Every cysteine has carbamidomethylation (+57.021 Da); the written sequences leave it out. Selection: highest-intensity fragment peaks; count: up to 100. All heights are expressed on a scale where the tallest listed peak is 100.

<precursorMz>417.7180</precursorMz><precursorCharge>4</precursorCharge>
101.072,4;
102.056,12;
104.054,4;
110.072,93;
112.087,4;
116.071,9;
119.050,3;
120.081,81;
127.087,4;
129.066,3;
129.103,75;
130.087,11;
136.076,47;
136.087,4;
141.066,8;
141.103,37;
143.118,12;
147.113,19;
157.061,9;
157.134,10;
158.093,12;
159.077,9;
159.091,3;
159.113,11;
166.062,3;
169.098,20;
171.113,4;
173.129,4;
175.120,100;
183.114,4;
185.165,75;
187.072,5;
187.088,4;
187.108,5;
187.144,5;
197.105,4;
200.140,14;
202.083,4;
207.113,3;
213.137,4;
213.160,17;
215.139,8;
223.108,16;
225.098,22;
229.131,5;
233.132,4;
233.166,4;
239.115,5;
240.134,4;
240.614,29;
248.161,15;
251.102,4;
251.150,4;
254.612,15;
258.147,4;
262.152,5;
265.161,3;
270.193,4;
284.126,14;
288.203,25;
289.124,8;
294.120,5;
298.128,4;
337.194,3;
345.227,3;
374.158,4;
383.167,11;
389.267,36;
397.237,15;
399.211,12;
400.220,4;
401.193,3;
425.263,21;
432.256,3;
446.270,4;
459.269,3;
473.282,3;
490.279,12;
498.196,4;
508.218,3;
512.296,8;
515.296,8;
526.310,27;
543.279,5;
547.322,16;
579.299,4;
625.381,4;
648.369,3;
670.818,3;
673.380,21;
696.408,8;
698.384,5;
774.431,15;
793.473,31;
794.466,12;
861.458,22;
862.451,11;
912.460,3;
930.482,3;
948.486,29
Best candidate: IVPADSHSSTFTHLR (99%)
PTMs: none
Theoretical neutral mass: 1666.8427 Da
Precursor mass error: +0.1 ppm
Share of listed intensity explained: 51%
Bonds covered: 10 of 14
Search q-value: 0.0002
Source protein: 20S proteasome maturation protein Ump1 (NCU05227, Q7S8I1)
Residues: 5-19
Species: Neurospora crassa
Residues the ladder does not order: I1-V2, P3-S6
Fragment assignments:
110.072: immonium H
112.087: immonium R-NH3
120.081: immonium F
141.103: internal-PA-CO
158.093: y1-NH3
159.077: internal-AD-CO
169.098: internal-PA
175.120: y1
185.165: a2
187.072: internal-AD
197.105: internal-SH-CO
213.137: y3++
213.160: b2
225.098: internal-SH
239.115: internal-TH
251.150: internal-HL
270.193: y2-H2O
284.126: internal-PAD
288.203: y2
337.194: y5++
425.263: y3
508.218: internal-PADSH
526.310: y4
543.279: y9++
670.818: y12-H2O++
673.380: y5
774.431: y6
861.458: y7
930.482: y8-H2O
948.486: y8

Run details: The sample material stems from Neurospora crassa. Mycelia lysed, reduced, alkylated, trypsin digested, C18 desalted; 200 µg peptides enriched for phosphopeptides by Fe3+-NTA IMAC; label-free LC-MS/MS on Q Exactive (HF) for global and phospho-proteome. Sample conditions: strain: FGSC 2489; genotype: wild type; medium: Vogel's salts, pre-grown on 2% sucrose; treatment: cellobiose; dose: 0.5%; time: 2 minute. The proteins were cleaved with trypsin.